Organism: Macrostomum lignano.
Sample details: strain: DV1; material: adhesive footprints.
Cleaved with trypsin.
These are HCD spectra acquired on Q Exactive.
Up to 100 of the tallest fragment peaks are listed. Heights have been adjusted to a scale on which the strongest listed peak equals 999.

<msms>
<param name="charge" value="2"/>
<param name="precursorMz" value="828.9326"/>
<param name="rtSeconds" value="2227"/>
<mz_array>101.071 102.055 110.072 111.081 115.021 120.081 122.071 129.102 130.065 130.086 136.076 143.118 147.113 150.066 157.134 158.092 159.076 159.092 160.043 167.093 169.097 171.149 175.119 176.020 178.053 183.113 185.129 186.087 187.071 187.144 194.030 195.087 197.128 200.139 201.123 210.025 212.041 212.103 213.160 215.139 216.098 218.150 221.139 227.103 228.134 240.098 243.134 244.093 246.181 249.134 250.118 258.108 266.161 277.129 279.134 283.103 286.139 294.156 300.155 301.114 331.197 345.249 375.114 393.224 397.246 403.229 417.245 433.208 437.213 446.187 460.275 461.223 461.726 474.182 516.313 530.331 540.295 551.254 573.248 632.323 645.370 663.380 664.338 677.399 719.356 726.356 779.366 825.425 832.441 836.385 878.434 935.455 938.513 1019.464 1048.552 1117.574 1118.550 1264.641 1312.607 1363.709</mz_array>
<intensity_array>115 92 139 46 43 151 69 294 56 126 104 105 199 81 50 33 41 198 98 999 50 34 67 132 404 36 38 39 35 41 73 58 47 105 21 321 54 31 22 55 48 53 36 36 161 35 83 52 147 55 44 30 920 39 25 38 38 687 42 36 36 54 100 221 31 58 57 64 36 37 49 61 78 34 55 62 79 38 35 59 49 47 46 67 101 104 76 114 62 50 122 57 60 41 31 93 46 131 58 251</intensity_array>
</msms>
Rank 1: H[Carbamidomethyl]VVFGEVISGDDVVK (0.50); or [Carbamidomethyl]-HVVFGEVISGDDVVK (0.40)
The site of the modification is ambiguous.
Assignments, assuming the first:
102.055	imm. E
110.072	imm. H
120.081	imm. F
129.102	y1-H2O
130.086	y1-NH3
147.113	y1
159.076	internal-GE-CO
167.093	a1
183.113	internal-IS-H2O
187.071	internal-GE
201.123	internal-IS
213.160	internal-VI
246.181	y2
266.161	a2
286.139	internal-GEV
294.156	b2
345.249	y3
375.114	internal-SGDD
393.224	b3
433.208	internal-VFGE
460.275	y4
540.295	b4
632.323	y6
719.356	y7
726.356	b6
825.425	b7
832.441	y8
938.513	b8
1117.574	y11
1264.641	y12
1312.607	b12
1363.709	y13